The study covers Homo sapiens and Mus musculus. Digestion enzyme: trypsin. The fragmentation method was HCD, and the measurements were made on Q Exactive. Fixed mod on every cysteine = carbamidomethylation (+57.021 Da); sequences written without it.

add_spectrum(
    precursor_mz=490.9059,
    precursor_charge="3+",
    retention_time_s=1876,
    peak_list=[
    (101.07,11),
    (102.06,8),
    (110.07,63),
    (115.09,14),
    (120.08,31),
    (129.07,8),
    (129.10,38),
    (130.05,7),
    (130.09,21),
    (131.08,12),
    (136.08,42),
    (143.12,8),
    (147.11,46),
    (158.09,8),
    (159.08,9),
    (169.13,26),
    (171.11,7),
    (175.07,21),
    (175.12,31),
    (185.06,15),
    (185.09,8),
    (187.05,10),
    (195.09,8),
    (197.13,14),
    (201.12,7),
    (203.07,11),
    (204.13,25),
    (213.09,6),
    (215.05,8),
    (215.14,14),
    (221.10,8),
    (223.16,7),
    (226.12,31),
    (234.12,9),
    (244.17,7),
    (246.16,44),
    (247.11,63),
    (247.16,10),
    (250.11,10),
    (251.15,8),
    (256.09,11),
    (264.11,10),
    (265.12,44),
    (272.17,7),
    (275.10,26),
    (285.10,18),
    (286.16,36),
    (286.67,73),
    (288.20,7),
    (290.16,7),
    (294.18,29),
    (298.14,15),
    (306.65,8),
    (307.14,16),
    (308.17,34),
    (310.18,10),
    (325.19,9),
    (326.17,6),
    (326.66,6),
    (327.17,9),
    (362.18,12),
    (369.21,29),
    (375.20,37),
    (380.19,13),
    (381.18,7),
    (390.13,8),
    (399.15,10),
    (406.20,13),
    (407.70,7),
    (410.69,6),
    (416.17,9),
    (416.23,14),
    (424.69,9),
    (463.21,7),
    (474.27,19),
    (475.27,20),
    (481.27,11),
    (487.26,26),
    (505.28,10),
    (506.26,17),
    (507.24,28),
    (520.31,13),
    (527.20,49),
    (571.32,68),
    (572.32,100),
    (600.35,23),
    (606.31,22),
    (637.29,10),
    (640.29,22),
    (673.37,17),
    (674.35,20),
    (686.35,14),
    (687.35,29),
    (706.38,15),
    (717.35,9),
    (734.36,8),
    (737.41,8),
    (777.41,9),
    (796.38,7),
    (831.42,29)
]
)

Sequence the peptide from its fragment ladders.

The neutral mass is 1469.696 Da for the 3+ precursor at m/z 490.9059.

Here is the y series, read from the C-terminus and starting from water plus a proton (19.018):
y1 147.11: +128.09 = K
y2 204.13: +57.02 = G
y ion 507.24: +303.11 = a stretch that the mass alone does not identify
y ion 606.31: +99.07 = V
y ion 734.36: +128.05 = Q
y ion 831.42: +97.06 = P
Gap between the last y ion and the whole peptide (MH+): 639.28 = a stretch that the mass alone does not identify

b series, read from the N-terminus, starting from a proton (1.007):
b2 285.10: +284.09 = tentatively H + M(+15.99), order unknown
b3 399.15: +114.05 = N
b4 527.20: +128.05 = Q
b5 640.29: +113.09 = L/I

Partial sequence: {284.09}NQLPQV{303.11}GK. L = Leu or Ile.

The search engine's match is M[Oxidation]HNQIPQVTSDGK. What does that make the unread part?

- M[Oxidation]H: calculated 284.094, observed 284.09
- TSD: calculated 303.107, observed 303.11
Calculated mass 1469.693 Da; observed 1469.696 Da.

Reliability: very high, 99%
Interpreted peaks: immonium Q (101.07), immonium H (110.07), y1-H2O (129.10), y1-NH3 (130.09), y1 (147.11), y4-NH3++ (195.09), y2 (204.13), b2-CH4SO (221.10), b4++ (264.11), b2 (285.10), internal PQV (325.19), b3 (399.15), y8-NH3++ (407.70), b7-NH3++ (424.69), b4-CH4SO (463.21), y5 (507.24), b4 (527.20), y6 (606.31), b5 (640.29), y7-NH3 (717.35), y7 (734.36), y8 (831.42)